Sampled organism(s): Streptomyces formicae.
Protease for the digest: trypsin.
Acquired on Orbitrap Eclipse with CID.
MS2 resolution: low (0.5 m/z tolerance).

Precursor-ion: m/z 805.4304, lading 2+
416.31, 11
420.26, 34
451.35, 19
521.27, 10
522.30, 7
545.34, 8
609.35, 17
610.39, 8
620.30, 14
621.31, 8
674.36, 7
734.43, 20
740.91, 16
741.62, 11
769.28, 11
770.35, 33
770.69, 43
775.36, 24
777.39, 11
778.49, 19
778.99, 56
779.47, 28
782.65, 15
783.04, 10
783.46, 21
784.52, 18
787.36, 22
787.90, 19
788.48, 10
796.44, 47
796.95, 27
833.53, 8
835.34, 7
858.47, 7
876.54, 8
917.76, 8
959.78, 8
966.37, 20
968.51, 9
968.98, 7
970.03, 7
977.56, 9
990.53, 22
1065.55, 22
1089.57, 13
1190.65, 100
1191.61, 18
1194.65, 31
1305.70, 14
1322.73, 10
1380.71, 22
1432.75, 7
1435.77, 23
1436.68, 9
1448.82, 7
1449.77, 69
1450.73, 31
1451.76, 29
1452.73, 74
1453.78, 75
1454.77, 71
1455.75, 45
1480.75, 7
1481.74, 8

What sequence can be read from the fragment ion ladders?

Precursor m/z 805.4304 at 2+ works out to 1608.846 Da neutral mass.

From a start of water plus a proton (19.018), the y ions read from the C-terminal end:
y? 416.31: +397.29 = a gap, left open
y? 545.34: +129.03 = E
y? 775.36: +230.02 = a mass that would fit D + D, or E + T, or M + V
y? 876.54: +101.18 = T
y? 990.53: +113.99 = N
y? 1089.57: +99.04 = V
y? 1190.65: +101.08 = T
Spacing between the final y ion and MH+: 419.20 = D with the terminal +304.21

b-ion series, N-terminus onward, starting at 1.007 (a proton):
b1 420.26: +419.25 = D with the terminal +304.21
b2 521.27: +101.01 = T
b3 620.30: +99.03 = V
b4 734.43: +114.13 = N
b5 835.34: +100.91 = T
b6 966.37: +131.03 = M
b7 1065.55: +99.18 = V
b8 1194.65: +129.10 = E
b9 1322.73: +128.08 = Q
b10 1435.77: +113.04 = L/I
What remains between the final b ion and the whole peptide (MH+, less water)? 156.07 = R

[TMTpro]-DTVNTMVEQLR matches; calculated mass 1608.847 Da. Note that the steps do not separate L from I.

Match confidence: 0.99
Peak annotations:
mz,ion
416.31,y3+
545.34,y4+
775.36,y6+
876.54,y7+
990.53,y8+
1089.57,y9+
1190.65,y10+
420.26,b1+
521.27,b2+
620.30,b3+
734.43,b4+
835.34,b5+
966.37,b6+
1065.55,b7+
1194.65,b8+
1322.73,b9+
1435.77,b10+
858.47,y7-H2O+
1305.70,b9-NH3+
796.44,precursor-H2O++
621.31,b3+ 13C
1191.61,y10+ 13C
1436.68,b10+ 13C